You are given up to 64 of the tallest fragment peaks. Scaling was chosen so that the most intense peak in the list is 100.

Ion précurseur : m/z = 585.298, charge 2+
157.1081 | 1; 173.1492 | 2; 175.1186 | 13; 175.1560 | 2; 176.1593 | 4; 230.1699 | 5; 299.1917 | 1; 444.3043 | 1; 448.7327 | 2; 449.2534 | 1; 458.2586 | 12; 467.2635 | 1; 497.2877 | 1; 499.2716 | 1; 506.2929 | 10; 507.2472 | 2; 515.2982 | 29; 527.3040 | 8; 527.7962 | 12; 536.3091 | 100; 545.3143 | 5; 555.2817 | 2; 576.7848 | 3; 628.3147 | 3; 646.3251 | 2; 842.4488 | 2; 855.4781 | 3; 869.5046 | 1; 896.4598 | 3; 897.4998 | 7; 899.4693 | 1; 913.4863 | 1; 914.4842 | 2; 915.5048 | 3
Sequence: [TMT6plex]-S[Phospho]AEELRR (prob. 0.99)
Mods: a TMT 6/10/11-plex tag on the N-terminus and phosphorylation on S1 | Chemical formula: C42[13C]4H82N14[15N]O18P | Bond coverage: 2 of 6 | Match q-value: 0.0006 | Protein's organism: Mus musculus | Residues the ladder does not order: S1-E4, L5-R6
Assignments: {"157.1081": "y(1)-H2O", "175.1186": "y(1)", "230.1699": "cleaved tag", "444.3043": "y(3)", "449.2534": "b(6)-H3PO4++", "499.2716": "b(3)-H3PO4", "536.3091": "parent-H3PO4++", "576.7848": "parent-NH3++", "628.3147": "b(4)-H3PO4", "897.4998": "b(6)-H3PO4"}

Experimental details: The sample derives from Mus musculus. Recorded for this sample: strain: C57BL/6J; material: quadriceps muscle; extract: TiO2 phosphopeptide enrichment (acetyl-lysine flow-through); sex: female; mixed groups: young, aged, aged + Corylin, pooled reference. Enzyme used for proteolysis: trypsin. For these measurements the instrument was Orbitrap Fusion Lumos.